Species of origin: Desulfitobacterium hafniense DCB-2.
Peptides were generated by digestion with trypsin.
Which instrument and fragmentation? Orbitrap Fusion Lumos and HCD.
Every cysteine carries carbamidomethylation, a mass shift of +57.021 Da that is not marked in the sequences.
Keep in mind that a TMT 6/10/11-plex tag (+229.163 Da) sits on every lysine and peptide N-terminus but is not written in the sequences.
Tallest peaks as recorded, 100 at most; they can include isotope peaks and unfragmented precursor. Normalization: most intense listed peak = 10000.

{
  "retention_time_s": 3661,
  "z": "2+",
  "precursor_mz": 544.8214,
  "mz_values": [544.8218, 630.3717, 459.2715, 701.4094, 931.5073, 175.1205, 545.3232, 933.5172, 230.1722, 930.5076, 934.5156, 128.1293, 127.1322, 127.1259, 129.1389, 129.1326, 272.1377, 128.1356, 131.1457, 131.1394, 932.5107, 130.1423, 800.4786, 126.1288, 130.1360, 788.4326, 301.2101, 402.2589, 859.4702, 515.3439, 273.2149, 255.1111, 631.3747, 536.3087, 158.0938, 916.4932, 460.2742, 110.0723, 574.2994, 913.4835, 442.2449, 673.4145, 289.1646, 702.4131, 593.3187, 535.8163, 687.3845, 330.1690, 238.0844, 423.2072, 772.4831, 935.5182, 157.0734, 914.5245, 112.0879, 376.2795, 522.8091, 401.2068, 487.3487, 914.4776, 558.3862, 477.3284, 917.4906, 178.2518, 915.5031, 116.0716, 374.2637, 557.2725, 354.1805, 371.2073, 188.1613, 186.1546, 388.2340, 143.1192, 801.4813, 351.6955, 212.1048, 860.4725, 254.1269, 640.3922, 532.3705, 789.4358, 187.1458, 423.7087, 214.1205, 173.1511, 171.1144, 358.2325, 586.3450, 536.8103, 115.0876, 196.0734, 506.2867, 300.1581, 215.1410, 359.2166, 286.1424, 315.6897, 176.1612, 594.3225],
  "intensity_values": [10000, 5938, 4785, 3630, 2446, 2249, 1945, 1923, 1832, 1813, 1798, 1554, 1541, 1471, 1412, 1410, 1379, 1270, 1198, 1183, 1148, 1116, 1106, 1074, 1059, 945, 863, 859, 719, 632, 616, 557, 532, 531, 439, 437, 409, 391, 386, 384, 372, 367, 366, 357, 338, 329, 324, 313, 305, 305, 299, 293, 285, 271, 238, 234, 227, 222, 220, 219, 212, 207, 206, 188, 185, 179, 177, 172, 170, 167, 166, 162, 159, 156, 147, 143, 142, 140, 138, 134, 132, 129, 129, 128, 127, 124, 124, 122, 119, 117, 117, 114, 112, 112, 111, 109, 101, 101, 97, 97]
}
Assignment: ATLDAVNR 99%
Elemental formula: C43[13C]4H82N13[15N]O15; Monoisotopic mass: 1087.6189 Da; Mass error: +8.6 ppm; Intensity explained: 77%; Backbone bonds with an ion: 7 of 7; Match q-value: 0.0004; Measured neutral mass: 1087.628 Da
Matched peaks: 544.8218 -> precursor^2+; 630.3717 -> b4; 459.2715 -> y4; 701.4094 -> b5; 175.1205 -> y1; 545.3232 -> precursor^2+ 13C; 230.1722 -> intact tag; 128.1293 -> reporter ion; 127.1322 -> reporter ion; 127.1259 -> reporter ion; 129.1389 -> reporter ion; 129.1326 -> reporter ion; 272.1377 -> y2-NH3; 128.1356 -> reporter ion; 131.1457 -> reporter ion; 131.1394 -> reporter ion; 130.1423 -> reporter ion; 800.4786 -> b6; 126.1288 -> reporter ion; 130.1360 -> reporter ion; 788.4326 -> y7; 301.2101 -> b1; 402.2589 -> b2; 515.3439 -> b3; 273.2149 -> a1; 631.3747 -> b4 13C; 536.3087 -> precursor-NH3^2+; 158.0938 -> y1-NH3; 460.2742 -> y4 13C; 574.2994 -> y5; 442.2449 -> y4-NH3; 673.4145 -> a5; 289.1646 -> y2; 702.4131 -> b5 13C; 535.8163 -> precursor-H2O^2+; 687.3845 -> y6; 330.1690 -> internal TLD; 772.4831 -> a6; 914.5245 -> b7; 112.0879 -> immonium R-NH3; 401.2068 -> internal TLDA; 487.3487 -> a3; 374.2637 -> a2; 557.2725 -> y5-NH3; 371.2073 -> y3-NH3; 388.2340 -> y3; 143.1192 -> internal AV-CO; 801.4813 -> b6 13C; 789.4358 -> y7 13C; 187.1458 -> internal TL-CO; 214.1205 -> internal VN; 171.1144 -> internal AV; 536.8103 -> precursor-NH3^2+ 13C; 300.1581 -> internal LDA; 215.1410 -> internal TL; 286.1424 -> internal DAV